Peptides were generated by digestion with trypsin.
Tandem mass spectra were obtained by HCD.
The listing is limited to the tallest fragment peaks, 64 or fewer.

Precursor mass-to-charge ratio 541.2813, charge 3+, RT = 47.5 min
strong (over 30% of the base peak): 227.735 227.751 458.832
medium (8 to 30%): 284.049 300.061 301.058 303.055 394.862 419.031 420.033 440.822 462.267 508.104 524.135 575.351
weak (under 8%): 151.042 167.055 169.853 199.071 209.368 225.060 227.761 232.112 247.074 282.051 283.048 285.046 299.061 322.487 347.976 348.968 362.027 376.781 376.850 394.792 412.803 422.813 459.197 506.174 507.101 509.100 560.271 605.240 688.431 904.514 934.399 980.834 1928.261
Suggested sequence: C[Carbamidomethyl]VDMVISELISTVR
Confidence: 90%
Modifications: carbamidomethylation on C1
Calculated monoisotopic mass: 1620.8215 Da
Precursor error: +0.3 ppm
Explained intensity: 11%
Cleavages seen: 6 of 13
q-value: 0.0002
Order not fixed by the main ion series: C1-M4, S7-E8, S11-R14
What each peak is: 462.27 is y4+, 575.35 is y5+, 688.43 is y6+, 904.51 is y8+, 506.17 is b4+, 605.24 is b5+, 934.40 is b8+, 232.11 is a2+